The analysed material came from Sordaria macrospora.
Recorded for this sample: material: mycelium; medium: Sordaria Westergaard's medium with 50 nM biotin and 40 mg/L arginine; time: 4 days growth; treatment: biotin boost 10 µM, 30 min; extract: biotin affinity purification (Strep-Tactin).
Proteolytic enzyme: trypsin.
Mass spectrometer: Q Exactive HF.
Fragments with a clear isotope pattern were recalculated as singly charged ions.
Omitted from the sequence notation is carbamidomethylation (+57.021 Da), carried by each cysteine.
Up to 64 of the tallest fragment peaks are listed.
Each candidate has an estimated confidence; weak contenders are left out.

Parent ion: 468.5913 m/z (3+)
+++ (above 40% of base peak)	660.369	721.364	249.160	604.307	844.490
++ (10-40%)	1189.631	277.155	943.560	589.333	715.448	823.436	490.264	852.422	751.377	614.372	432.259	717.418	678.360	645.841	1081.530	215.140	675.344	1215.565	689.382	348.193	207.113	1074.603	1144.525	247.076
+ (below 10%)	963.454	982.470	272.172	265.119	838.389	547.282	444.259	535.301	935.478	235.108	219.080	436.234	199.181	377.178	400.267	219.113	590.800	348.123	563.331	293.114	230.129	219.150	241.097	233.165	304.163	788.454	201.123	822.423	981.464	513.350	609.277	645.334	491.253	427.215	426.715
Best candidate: LTDMVETTLKPR (confident, 99%)
Formula: C60H106N16O20S; Calculated mass: 1402.7490 Da; Matched intensity: 19%; Bonds covered: 9 of 11; Protein's organism: Sordaria macrospora
Fragment assignments: 272.172 y2 +PR | 400.267 y3 +K | 513.350 y4 +L | 715.448 y6 +TT | 844.490 y7 +E | 943.560 y8 +V | 1074.603 y9 +M | 1189.631 y10 +D | 645.841 y11^2 +T | 215.140 b2 +LT